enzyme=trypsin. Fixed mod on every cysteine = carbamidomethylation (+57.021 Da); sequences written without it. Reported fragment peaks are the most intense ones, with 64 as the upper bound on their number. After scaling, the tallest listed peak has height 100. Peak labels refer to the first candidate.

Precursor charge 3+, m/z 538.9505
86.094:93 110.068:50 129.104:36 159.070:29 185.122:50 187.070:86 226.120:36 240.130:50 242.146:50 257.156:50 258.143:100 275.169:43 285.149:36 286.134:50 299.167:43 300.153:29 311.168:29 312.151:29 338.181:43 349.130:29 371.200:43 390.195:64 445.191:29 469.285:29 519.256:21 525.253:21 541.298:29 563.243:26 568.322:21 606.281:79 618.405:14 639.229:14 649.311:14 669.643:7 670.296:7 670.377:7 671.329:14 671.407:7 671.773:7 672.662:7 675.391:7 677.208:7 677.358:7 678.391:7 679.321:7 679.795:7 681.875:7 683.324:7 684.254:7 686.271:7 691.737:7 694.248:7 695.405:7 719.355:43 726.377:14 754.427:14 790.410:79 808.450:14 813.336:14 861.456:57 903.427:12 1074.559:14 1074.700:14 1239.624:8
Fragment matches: 275.169: y(2) | 390.195: y(3) | 519.256: y(4) | 606.281: y(5) | 719.355: y(6) | 790.410: y(7) | 861.456: y(8) | 1074.559: y(10) | 187.070: b(2) | 286.134: b(3) | 541.298: b(6) | 754.427: b(8) | 129.104: y(1)-H2O | 808.450: b(9)-NH3 | 159.070: a(2) | 258.143: a(3) | 300.153: EVA internal | 371.200: EVAA internal | 445.191: LSED internal | 86.094: L/I immonium
Match: GEVAALNVAALSEDQK
Est. probability: 0.99
Mods: none
Calculated mass: 1613.8261 Da
Matched intensity: 53%
Backbone bonds with an ion: 10 of 15
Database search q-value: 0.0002
Observed mass: 1613.830 Da
Residues whose order the peaks leave open: G1-E2, A4-L6, N7-V8, Q15-K16